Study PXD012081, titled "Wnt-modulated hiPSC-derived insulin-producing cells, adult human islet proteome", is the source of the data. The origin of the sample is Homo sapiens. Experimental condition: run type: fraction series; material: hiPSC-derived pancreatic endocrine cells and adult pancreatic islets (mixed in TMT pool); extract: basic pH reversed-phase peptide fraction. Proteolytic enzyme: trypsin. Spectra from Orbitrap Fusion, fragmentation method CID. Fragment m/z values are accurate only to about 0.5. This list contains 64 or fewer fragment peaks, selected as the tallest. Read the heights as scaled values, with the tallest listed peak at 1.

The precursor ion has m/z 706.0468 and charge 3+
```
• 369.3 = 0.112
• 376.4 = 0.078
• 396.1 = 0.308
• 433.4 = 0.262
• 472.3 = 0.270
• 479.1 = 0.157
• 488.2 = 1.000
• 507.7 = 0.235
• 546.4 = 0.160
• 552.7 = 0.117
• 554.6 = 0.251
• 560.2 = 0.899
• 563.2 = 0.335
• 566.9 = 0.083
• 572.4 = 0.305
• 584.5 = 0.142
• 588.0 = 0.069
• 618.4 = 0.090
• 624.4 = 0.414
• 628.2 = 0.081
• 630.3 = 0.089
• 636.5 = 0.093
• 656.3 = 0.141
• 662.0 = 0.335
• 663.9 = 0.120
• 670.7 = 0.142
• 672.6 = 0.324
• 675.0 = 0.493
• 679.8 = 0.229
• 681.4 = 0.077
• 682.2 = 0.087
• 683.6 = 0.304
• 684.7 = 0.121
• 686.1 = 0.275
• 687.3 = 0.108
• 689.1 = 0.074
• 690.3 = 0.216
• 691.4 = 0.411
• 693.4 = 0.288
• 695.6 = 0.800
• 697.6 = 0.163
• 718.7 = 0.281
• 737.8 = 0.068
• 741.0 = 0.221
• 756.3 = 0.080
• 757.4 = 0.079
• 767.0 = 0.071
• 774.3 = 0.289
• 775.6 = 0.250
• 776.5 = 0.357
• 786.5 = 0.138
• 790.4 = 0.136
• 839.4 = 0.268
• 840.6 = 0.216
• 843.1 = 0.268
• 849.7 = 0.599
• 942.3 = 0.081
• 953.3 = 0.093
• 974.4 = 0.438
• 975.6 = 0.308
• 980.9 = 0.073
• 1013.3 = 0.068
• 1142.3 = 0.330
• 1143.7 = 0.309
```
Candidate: [TMT6plex]-AEAEGSPAAEPSPFLGK[TMT6plex] 0.99
Modifications: a TMT 6/10/11-plex tag on the N-terminus and a TMT 6/10/11-plex tag on K17 | Calculated mass: 2115.1254 Da | Bonds covered: 9 of 16 | Protein match: Zinc finger protein castor homolog 1 (CASZ1, Q86V15) | Observed mass: 2115.119 Da | Order not fixed by the main ion series: A1-E4, G5-S6, P7-A8, P11-S12, G16-K17
Interpreted peaks: 433.4 y_2, 507.7 b_9++, 546.4 y_3, 552.7 y_8++, 588.0 y_9++, 630.3 b_4, 663.9 b_12++, 693.4 y_4, 756.3 b_6-H2O, 774.3 b_6, 790.4 y_5, 942.3 b_8, 974.4 y_7, 1013.3 b_9, 1142.3 b_10